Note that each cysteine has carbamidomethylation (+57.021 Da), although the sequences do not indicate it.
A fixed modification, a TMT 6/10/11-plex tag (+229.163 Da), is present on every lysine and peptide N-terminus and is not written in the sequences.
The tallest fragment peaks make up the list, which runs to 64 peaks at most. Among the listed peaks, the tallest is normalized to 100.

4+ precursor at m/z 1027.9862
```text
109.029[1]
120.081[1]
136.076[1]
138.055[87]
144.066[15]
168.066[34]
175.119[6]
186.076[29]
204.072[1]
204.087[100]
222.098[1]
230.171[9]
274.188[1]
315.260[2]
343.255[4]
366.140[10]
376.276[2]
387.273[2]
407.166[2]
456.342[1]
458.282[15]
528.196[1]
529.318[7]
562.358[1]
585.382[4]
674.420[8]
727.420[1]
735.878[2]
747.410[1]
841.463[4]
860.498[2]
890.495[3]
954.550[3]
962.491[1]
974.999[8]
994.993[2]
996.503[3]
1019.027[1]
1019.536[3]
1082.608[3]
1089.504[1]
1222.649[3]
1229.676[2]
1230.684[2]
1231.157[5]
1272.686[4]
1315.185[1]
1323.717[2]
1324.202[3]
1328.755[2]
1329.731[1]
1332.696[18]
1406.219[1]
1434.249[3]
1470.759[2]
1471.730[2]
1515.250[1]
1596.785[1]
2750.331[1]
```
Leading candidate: LDAPTNLQFVNETDSTVLVR plus an N-glycan near 1648 Da; its composition is open (prob. 90%)
Precursor neutral mass: 4107.916 Da
Fragment matches:
imm F	120.08
HexNAc fragment oxonium	138.06
HexNAc fragment oxonium	144.07
HexNAc-2H2O oxonium	168.07
y_1+	175.12
HexNAc-H2O oxonium	186.08
HexNAc oxonium	204.09
cleaved tag	230.17
y_2+	274.19
a_1+	315.26
b_1+	343.26
HexHexNAc oxonium	366.14
y_3+	387.27
b_2+	458.28
Hex2HexNAc oxonium	528.20
b_3+	529.32
y_6+	674.42
b_5+	727.42
b_6+	841.46
y_8+	890.50
b_7+	954.55
y_9+	1019.54
b_8+	1082.61
b_9+	1229.68
b_9+ M+1	1230.68
Y0++	1231.16
b_10+	1328.76
Y1++	1332.70
Y2++	1434.25

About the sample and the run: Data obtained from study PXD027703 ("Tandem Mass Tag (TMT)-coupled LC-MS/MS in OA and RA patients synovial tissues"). The biological material was derived from Homo sapiens. The sample: run type: fraction series; material: synovial tissue; mixed groups: rheumatoid arthritis pools and osteoarthritis pools; extract: high pH reversed-phase peptide fraction. The protease here was trypsin. Spectra were recorded on Q Exactive using HCD fragmentation.